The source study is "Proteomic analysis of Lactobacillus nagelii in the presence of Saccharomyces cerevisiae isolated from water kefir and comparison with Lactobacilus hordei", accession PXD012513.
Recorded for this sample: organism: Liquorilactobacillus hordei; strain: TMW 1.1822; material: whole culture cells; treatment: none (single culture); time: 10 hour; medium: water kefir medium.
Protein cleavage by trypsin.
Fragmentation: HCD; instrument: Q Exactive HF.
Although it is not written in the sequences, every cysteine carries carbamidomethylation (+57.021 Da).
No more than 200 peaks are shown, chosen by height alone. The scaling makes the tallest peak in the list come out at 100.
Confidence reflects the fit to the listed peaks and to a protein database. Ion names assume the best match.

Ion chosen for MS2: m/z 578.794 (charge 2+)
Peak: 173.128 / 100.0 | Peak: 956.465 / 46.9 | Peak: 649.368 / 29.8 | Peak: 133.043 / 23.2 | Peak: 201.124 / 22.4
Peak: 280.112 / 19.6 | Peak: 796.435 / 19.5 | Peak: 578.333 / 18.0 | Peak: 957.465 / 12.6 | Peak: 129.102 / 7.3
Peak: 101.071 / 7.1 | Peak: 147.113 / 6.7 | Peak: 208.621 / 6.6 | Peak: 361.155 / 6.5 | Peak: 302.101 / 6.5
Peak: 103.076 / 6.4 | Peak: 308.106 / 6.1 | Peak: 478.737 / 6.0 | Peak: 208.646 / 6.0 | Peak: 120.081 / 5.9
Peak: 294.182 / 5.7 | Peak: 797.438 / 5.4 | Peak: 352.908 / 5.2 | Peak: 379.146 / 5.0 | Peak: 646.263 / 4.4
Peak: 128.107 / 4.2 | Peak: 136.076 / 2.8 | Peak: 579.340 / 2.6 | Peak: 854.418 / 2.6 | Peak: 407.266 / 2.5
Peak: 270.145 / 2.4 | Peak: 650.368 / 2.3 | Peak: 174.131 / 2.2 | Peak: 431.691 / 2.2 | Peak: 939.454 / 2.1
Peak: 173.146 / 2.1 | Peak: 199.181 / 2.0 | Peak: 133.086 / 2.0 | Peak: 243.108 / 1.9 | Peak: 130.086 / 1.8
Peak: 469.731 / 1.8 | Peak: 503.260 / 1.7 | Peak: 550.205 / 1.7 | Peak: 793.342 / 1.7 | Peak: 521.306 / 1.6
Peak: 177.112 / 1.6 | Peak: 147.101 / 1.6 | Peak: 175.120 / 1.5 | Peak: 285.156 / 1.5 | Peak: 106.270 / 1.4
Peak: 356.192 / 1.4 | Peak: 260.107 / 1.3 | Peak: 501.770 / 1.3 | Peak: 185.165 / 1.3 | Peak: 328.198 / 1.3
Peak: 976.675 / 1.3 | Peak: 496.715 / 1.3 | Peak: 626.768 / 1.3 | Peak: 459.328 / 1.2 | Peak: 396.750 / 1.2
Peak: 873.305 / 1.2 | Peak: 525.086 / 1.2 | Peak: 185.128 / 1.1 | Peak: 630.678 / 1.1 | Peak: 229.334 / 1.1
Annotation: 147.113 -> y(1)+ +K, 294.182 -> y(2)+ +F, 407.266 -> y(3)+ +L, 521.306 -> y(4)+ +N, 649.368 -> y(6)+ +AG, 796.435 -> y(7)+ +F, 956.465 -> y(8)+ +C, 478.737 -> y(8)++, 201.124 -> b(2)+ +TV, 361.155 -> b(3)+ +C, 129.102 -> y(1)-H2O+, 130.086 -> y(1)-NH3+, 173.128 -> a(2)+, 243.108 -> internal-AGN, 260.107 -> internal-VC, 280.112 -> internal-CF-CO, 285.156 -> internal-GNL, 308.106 -> internal-CF, 356.192 -> internal-AGNL, 379.146 -> internal-CFA, 120.081 -> imm(F), 133.043 -> imm(C(cam)), 174.131 -> a(2)+ 13C, 650.368 -> y(6)+ 13C, 797.438 -> y(7)+ 13C, 957.465 -> y(8)+ 13C
Likeliest peptide: TVCFAGNLFK
Certainty: firm
Modifications: only the fixed ones
Matched intensity: 75%
Cleavages seen: 7 of 9
Residues the ladder does not order: T1-V2, A5-G6